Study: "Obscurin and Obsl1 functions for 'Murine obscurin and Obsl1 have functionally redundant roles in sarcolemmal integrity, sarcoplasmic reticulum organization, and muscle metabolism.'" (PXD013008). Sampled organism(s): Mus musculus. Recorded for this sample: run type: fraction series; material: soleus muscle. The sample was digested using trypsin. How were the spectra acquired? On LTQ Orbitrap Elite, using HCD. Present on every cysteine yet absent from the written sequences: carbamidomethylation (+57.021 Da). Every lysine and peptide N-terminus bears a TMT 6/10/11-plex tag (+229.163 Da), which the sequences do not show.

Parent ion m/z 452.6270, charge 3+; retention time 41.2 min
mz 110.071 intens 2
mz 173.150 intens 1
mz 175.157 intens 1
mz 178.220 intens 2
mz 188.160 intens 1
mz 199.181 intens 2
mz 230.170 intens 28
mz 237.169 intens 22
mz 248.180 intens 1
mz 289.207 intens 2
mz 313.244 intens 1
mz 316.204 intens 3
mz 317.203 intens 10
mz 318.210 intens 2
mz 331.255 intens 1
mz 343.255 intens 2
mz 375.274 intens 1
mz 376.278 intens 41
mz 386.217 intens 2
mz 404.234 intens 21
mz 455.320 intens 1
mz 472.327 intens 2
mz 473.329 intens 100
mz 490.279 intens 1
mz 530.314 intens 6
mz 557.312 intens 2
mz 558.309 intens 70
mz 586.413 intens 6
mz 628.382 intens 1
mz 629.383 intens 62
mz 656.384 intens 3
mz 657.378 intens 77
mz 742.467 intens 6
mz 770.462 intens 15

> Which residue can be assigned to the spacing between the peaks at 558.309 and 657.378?
A gap of 99.069 fits valine (V), residue mass 99.068.

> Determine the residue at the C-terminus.
Lysine (K).

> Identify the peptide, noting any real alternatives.
SSPGVILPK (very high, 99%)

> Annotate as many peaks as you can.
cleaved tag (230.170), y2++ (237.169), a1 (289.207), b1 (317.203), y1 (376.278), b2 (404.234), y2-H2O (455.320), y2 (473.329), a4 (530.314), b4 (558.309), y3 (586.413), a5 (629.383), b5 (657.378), a6 (742.467), b6 (770.462)

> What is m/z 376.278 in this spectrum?
m/z: 376.278 | Ion: y1 | Description: the last residue (K), charge 1+